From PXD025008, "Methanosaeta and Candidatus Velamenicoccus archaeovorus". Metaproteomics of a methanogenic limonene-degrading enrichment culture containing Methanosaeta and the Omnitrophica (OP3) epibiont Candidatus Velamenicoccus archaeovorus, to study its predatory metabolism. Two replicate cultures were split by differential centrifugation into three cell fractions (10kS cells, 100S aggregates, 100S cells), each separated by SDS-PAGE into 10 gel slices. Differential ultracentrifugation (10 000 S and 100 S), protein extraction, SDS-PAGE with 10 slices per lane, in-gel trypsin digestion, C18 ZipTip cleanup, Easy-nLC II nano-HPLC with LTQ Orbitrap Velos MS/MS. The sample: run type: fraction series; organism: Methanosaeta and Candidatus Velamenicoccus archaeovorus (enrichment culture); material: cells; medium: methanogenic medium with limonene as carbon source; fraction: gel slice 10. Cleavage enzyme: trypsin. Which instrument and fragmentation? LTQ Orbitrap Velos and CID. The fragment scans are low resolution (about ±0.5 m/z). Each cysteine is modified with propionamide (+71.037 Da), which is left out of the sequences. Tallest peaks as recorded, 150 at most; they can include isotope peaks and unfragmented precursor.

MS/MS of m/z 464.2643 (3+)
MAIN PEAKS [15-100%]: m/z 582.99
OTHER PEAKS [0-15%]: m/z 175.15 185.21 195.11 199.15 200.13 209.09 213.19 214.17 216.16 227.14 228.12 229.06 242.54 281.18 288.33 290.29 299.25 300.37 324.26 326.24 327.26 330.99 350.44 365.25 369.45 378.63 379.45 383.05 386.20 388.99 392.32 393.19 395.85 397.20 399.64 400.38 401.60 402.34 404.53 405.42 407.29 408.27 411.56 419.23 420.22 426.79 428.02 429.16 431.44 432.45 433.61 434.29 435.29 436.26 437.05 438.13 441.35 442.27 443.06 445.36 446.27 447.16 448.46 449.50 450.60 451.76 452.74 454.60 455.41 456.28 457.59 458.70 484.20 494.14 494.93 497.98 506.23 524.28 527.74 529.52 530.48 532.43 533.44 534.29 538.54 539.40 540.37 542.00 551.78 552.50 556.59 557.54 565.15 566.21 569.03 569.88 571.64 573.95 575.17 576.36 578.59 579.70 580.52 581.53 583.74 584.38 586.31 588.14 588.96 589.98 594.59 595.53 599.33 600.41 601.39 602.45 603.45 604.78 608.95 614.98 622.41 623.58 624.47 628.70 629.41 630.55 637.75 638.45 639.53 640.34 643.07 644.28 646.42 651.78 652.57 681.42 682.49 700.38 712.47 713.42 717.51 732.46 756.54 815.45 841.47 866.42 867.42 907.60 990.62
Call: IIVAKPGLDGHDR, near certain
Precursor mass error: -1.3 ppm; Residues whose order the peaks leave open: P6-D9, G10-R13
Fragment matches: 227.14 b_2; 388.99 y_11 3+; 426.79 y_12 3+; 454.60 b_9 2+; 497.98 y_9 2+; 533.44 y_10 2+; 573.95 y_11-H2O 2+; 582.99 y_11 2+; 639.53 y_12 2+; 866.42 y_8; 867.42 y_8 M+1